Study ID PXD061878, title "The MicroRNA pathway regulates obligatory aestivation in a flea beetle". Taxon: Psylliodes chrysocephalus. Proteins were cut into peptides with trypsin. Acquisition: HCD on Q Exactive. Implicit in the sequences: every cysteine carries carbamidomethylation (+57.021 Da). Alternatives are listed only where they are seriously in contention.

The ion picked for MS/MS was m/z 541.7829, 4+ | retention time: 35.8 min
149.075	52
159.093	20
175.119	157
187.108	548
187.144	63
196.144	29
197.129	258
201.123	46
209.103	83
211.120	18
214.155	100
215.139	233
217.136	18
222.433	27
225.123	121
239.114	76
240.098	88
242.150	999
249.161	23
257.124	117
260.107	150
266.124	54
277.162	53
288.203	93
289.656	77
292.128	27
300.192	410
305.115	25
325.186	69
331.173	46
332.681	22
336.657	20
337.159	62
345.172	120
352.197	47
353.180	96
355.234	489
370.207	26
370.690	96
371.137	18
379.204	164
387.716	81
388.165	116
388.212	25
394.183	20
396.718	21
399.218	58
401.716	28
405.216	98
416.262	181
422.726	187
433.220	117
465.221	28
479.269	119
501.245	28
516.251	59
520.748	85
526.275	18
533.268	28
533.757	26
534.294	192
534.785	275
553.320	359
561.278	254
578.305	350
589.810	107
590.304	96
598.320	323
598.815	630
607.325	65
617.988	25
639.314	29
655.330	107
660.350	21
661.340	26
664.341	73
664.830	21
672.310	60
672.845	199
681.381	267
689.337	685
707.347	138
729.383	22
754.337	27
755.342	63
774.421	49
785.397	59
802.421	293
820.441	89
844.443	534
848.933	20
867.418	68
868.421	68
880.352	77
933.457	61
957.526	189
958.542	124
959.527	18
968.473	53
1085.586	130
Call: ELAHQQIMQQIYQHQLR
Posterior probability: 0.99
Other candidates: none in contention
Calculated monoisotopic mass: 2163.1007 Da | Mass error: +0.8 ppm | Backbone bonds with an ion: 11 of 16 | From protein: Uncharacterized protein (PSYICH_LOCUS1702, A0A9P0CBI3) | Species: Psylliodes chrysocephalus | Measured neutral mass: 2163.102 Da | Order not shown by the fragments: E1-Q6
Assigned peaks:
* 175.119 = y1
* 209.103 = internal AH
* 214.155 = internal QI-CO
* 215.139 = a2
* 225.123 = b2-H2O
* 242.150 = internal QI
* 257.124 = internal QQ
* 260.107 = internal MQ
* 266.124 = internal HQ
* 277.162 = y4^2+
* 288.203 = y2
* 292.128 = internal YQ
* 332.681 = y5-NH3^2+
* 345.172 = b6-H2O^2+
* 370.207 = internal QQI
* 388.165 = internal MQQ
* 394.183 = internal HQQ
* 401.716 = b7-H2O^2+
* 405.216 = y9^3+
* 416.262 = y3
* 422.726 = y6^2+
* 433.220 = b4-H2O
* 465.221 = internal AHQQ
* 479.269 = y7^2+
* 534.785 = y8-NH3^2+
* 553.320 = y4
* 561.278 = b5-H2O
* 598.815 = y9-NH3^2+
* 607.325 = y9^2+
* 672.845 = y10^2+
* 681.381 = y5
* 689.337 = b6-H2O
* 707.347 = b6
* 729.383 = y11^2+
* 802.421 = b7-H2O
* 844.443 = y6
* 848.933 = y13-NH3^2+
* 933.457 = b8-H2O
* 957.526 = y7
* 1085.586 = y8
Probable co-eluting peptide: ITLDESTFR [z=2] - y5 639.314, y6 754.337, y7 867.418, y8 968.473